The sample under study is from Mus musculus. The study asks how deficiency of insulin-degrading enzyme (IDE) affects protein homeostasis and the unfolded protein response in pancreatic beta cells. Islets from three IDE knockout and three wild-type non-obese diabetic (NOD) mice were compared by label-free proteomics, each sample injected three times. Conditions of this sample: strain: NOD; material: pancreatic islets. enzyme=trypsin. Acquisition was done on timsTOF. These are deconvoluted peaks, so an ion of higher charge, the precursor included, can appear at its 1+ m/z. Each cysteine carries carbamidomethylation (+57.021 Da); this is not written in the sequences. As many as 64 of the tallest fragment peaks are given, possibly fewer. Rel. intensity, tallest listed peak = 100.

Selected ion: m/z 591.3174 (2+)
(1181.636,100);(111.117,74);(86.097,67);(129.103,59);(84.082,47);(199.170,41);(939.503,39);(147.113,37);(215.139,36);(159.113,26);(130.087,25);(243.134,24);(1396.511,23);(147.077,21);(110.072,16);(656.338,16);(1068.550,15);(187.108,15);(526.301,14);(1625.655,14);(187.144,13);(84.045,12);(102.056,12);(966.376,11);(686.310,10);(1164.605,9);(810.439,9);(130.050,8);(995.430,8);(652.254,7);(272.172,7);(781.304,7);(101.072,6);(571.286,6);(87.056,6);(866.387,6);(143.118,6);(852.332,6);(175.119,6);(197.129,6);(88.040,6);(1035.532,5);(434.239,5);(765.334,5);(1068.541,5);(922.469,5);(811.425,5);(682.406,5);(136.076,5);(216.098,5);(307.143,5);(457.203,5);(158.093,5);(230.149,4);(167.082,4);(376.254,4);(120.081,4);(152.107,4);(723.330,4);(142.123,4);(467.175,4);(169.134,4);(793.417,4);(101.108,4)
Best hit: LEEQRPGPQK
Probability: 0.99
PTMs: none
Elemental formula: C50H84N16O17
Mass error: +0.2 ppm
Explained intensity: 53%
Bonds covered: 5 of 9
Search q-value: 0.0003
Organism: Mus musculus
Peak identities: 84.045 is imm E-H2O; 84.082 is imm K-NH3; 86.097 is imm L/I; 101.072 is imm Q; 101.108 is imm K; 102.056 is imm E; 129.103 is y(1)-H2O; 130.087 is y(1)-NH3; 147.113 is y(1); 215.139 is a(2); 243.134 is b(2); 526.301 is y(5); 656.338 is b(5); 682.406 is y(6); 922.469 is y(8)-NH3; 939.503 is y(8); 1035.532 is b(9); 1068.541 is y(9); 1181.636 is prec